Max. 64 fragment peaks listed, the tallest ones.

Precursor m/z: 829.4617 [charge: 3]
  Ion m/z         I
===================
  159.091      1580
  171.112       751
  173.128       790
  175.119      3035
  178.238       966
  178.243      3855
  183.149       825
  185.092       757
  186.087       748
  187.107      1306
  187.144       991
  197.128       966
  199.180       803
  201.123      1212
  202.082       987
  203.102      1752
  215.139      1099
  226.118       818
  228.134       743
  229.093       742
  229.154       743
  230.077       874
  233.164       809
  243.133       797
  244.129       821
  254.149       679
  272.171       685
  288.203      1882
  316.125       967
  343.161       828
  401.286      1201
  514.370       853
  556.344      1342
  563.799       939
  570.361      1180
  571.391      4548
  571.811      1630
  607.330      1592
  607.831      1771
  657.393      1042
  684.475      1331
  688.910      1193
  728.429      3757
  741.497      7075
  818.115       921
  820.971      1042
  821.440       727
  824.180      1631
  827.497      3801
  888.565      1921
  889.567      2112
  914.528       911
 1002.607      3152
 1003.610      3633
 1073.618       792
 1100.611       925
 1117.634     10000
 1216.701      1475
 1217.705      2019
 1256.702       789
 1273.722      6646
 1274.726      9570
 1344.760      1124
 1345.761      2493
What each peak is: 175.12 (y1 +R), 288.20 (y2 +L), 401.29 (y3 +L), 514.37 (y4 +L), 571.39 (y5 +G), 684.48 (y6 +L), 741.50 (y7 +G), 888.57 (y8 +F), 1002.61 (y9 +N), 1117.63 (y10 +D), 1216.70 (y11 +V), 1273.72 (y12 +G), 1344.76 (y13 +A), 556.34 (b6), 657.39 (b7 +T), 728.43 (b8 +A), 827.50 (b9 +V), 914.53 (b10 +S), 571.81 (b12^2 +NN), 607.33 (b13^2 +A), 1100.61 (y10-NH3), 1256.70 (y12-NH3), 821.44 (y16-H2O^2), 171.11 (internal GL), 186.09 (internal NA), 187.11 (internal VS), 187.14 (internal LT-CO), 197.13 (internal LT-H2O), 202.08 (internal SN), 215.14 (internal LT), 228.13 (internal AGV), 229.09 (internal NN), 230.08 (internal DN), 316.13 (internal SNN), 343.16 (internal AGVD), 607.83 (b13^2 iso1), 889.57 (y8 iso1), 1003.61 (y9 iso1), 1217.71 (y11 iso1), 1274.73 (y12 iso1)
Best match: TGVKGLTAVSNNAGVDNFGLGLLLR
Certainty: 99%
Mods: none; Elemental formula: C109H184N32O34; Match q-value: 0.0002; From protein: Succinyl-CoA:3-ketoacid coenzyme A transferase 1, mitochondrial (OXCT1, P55809); Position in protein: 80-104; Neutral mass: 2485.363 Da; Residues the ladder does not order: T1-L6

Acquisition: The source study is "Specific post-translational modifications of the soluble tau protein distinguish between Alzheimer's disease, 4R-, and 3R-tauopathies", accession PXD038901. The analysed material came from Homo sapiens. Sarkosyl fractionation of cortex; soluble tau immunoprecipitated (HJ8.7), insoluble pellet urea-solubilised; trypsin digestion; nanoLC C18, Orbitrap Fusion Lumos, DDA HCD for PTMs and SureQuant PRM with AQUA peptides for isoforms. Digestion was done with trypsin. Run on Orbitrap Fusion Lumos, fragmented with HCD.